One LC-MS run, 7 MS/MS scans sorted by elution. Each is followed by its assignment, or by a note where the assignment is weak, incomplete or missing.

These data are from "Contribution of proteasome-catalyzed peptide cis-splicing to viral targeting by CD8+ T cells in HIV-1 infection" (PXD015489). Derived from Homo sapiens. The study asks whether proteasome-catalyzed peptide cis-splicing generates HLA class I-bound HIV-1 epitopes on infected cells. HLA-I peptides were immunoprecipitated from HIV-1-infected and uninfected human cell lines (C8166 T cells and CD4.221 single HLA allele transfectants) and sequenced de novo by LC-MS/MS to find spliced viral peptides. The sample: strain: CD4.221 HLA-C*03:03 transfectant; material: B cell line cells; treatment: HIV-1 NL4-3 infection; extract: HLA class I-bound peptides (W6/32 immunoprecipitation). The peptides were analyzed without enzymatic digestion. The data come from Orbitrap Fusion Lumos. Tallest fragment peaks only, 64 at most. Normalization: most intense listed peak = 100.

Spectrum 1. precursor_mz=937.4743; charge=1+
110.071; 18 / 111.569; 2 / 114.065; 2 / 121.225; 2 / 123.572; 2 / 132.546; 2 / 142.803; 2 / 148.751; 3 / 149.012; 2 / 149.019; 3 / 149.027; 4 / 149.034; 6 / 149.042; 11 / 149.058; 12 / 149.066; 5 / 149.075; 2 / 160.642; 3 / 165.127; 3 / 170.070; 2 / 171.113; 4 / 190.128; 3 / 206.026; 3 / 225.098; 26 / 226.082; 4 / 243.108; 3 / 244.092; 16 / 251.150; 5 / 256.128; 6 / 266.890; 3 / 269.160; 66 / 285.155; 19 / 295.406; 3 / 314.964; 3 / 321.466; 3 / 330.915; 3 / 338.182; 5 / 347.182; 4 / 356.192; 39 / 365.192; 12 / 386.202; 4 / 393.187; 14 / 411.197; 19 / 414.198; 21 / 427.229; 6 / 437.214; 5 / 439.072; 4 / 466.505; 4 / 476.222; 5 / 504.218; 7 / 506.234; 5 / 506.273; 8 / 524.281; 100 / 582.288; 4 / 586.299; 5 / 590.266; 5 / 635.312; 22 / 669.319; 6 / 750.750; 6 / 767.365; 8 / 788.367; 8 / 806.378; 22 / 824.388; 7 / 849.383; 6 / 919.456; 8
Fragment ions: y2+ (269.160) | y3+ (356.192) | y4+ (427.229) | y5+ (524.281) | y7+ (767.365) | b2+ (171.113) | b3+ (285.155) | b4+ (414.198) | b6+ (582.288) | b7+ (669.319) | b8+ (806.378) | y2-H2O+ (251.150) | y3-H2O+ (338.182) | y5-H2O+ (506.273) | y6-H2O+ (635.312) | b8-H2O+ (788.367) | a4+ (386.202) | parent-H2O+ (919.456) | int(SH) (225.098) | int(NE-H2O) (226.082) | int(NE) (244.092) | int(PAS) (256.128) | int(PASH) (393.187) | immonium H (110.071)
Best hit: VANEPASHL 0.99
Theoretical neutral mass: 936.4665 Da | Precursor error: +0.6 ppm | Matched intensity: 70%

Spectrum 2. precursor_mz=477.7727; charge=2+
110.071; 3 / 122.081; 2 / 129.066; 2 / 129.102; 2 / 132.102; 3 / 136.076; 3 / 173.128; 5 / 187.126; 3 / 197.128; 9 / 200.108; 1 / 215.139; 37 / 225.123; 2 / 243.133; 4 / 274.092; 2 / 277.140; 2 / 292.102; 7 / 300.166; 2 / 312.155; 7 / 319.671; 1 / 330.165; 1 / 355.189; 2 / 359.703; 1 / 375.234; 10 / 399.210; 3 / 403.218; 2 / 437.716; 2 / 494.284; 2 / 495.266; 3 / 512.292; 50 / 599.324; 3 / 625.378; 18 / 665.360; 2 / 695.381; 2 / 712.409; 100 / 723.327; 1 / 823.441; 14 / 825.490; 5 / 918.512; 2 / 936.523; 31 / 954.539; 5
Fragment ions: y1+ (132.102) | y3+ (375.234) | y4+ (512.292) | y5+ (625.378) | y6+ (712.409) | y7+ (825.490) | b2+ (243.133) | b3+ (330.165) | b7+ (823.441) | y4-H2O+ (494.284) | y4-NH3+ (495.266) | y6-NH3+ (695.381) | b2-H2O+ (225.123) | b3-H2O+ (312.155) | b6-H2O++ (359.703) | b7-H2O++ (403.218) | a2+ (215.139) | parent+ (954.539) | immonium H (110.071)
Best hit: EISIHRSL 0.98
Theoretical neutral mass: 953.5294 Da | Precursor error: +1.5 ppm | Matched intensity: 76%

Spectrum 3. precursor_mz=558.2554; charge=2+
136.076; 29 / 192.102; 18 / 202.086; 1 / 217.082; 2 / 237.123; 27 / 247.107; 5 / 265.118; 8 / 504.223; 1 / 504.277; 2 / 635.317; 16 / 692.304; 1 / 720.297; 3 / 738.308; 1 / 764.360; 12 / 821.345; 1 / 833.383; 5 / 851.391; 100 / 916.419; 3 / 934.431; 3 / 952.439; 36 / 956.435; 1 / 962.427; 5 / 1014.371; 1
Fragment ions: y4+ (504.277) | y5+ (635.317) | y6+ (764.360) | y7+ (851.391) | y8+ (952.439) | b2+ (265.118) | y7-H2O+ (833.383) | y8-H2O+ (934.431) | b2-H2O+ (247.107) | a2+ (237.123) | int(SE) (217.082) | int(SEMR) (504.223) | immonium Y (136.076)
Best hit: YTSEMRSEL 0.99
Theoretical neutral mass: 1114.4965 Da | Precursor error: -0.2 ppm | Matched intensity: 87%

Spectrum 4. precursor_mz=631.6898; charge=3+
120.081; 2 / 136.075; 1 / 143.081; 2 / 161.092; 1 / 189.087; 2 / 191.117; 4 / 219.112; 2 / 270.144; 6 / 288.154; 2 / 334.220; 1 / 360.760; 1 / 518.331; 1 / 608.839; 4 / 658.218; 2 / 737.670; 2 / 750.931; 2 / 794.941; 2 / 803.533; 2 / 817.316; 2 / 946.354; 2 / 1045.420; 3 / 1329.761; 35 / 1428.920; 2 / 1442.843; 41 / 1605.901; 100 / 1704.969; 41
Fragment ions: y10++ (608.839) | y11+ (1329.761) | y12+ (1442.843) | y13+ (1605.901) | y14+ (1704.969) | b2+ (189.087) | b3+ (288.154) | y13-NH3++ (794.941) | b3-H2O+ (270.144) | a2+ (161.092) | immonium Y (136.075)
Best hit: STVYIIENAKRVRKES 0.90
Theoretical neutral mass: 1892.0480 Da | Precursor error: -0.2 ppm | Matched intensity: 90%

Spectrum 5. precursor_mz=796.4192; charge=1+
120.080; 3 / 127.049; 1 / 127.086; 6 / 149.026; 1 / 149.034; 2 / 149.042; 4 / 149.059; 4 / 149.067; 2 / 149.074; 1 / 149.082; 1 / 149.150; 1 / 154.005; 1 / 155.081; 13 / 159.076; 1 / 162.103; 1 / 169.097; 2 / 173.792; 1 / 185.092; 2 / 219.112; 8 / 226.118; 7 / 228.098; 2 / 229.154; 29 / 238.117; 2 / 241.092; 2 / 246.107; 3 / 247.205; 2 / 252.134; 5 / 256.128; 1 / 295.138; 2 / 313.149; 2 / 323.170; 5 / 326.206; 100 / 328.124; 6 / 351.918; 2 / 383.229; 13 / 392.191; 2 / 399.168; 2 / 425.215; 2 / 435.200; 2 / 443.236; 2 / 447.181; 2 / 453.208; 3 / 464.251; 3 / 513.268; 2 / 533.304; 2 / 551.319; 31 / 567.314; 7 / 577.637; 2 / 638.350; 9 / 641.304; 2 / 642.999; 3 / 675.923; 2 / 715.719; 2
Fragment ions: y2+ (229.154) | y3+ (326.206) | y4+ (383.229) | y6+ (551.319) | y7+ (638.350) | b2+ (159.076) | b3+ (246.107) | b6-H2O+ (453.208) | int(GP-CO) (127.086) | int(GP) (155.081) | int(PA) (169.097) | int(SP) (185.092) | int(PAG) (226.118) | int(ASP-H2O) (238.117) | int(GPP) (252.134) | int(ASP) (256.128) | int(SPAG) (313.149) | int(PAGP) (323.170)
Best hit: SASPAGPPL 0.85 or anything else 0.15
Theoretical neutral mass: 795.4127 Da | Precursor error: -0.9 ppm | Matched intensity: 74%

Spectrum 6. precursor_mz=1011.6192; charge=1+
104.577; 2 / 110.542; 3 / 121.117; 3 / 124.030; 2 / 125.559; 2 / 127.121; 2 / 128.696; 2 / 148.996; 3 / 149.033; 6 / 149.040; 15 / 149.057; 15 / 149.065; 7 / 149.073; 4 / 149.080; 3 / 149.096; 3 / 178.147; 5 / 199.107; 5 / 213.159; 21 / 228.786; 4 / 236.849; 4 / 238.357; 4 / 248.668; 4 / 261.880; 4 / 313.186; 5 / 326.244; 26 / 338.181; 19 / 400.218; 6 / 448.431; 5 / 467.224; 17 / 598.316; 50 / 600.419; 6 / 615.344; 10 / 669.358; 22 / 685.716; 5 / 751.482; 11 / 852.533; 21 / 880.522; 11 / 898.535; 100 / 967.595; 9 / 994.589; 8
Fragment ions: y5+ (615.344) | y8+ (898.535) | b2+ (213.159) | b3+ (326.244) | b7+ (751.482) | b8+ (880.522) | y5-NH3+ (598.316) | y6-NH3+ (669.358) | a8+ (852.533) | parent-NH3+ (994.589) | int(PT) (199.107)
Best hit: LVLAPTREL 0.99
Theoretical neutral mass: 1010.6124 Da | Precursor error: -0.5 ppm | Matched intensity: 63%

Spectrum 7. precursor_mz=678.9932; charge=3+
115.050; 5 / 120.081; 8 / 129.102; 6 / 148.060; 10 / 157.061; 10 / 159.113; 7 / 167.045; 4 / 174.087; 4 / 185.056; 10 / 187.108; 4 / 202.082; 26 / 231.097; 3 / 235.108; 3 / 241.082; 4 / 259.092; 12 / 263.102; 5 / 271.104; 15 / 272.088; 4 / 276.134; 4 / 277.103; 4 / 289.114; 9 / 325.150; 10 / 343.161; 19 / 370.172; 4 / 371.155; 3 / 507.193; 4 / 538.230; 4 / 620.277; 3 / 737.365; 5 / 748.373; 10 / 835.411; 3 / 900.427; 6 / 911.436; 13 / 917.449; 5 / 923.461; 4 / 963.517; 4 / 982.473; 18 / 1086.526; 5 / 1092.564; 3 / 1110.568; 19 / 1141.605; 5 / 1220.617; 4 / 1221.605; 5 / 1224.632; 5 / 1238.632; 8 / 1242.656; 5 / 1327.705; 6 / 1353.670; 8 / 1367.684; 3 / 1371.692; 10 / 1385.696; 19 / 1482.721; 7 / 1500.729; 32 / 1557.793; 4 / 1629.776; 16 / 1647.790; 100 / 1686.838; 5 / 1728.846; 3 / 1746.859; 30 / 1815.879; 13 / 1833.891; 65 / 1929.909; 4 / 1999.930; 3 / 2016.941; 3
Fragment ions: none
Best hit: unknown